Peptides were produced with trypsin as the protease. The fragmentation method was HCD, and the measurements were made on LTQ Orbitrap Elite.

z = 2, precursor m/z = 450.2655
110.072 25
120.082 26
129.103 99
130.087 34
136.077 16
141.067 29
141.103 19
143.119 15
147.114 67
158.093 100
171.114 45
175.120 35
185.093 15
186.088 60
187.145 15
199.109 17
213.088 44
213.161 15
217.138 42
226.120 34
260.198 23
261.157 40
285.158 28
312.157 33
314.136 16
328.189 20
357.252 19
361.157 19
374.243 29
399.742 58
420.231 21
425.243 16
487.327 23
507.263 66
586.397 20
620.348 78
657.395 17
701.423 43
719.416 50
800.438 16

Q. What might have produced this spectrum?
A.
1. TPDVILNK, near certain

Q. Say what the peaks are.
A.
y1-H2O: 129.103
y1-NH3: 130.087
y1: 147.114
a2: 171.114
b2: 199.109
y2: 261.157
internal PDV: 312.157
b3: 314.136
internal DVI: 328.189
y3: 374.243
y7++: 399.742
internal PDVI: 425.243
y4: 487.327
y5: 586.397
y6: 701.423

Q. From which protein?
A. Uncharacterized protein (EMF1, A0A1D8PQ33), residues 136 to 143.

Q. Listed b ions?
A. b2 and b3.

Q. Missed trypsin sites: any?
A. Count: 0.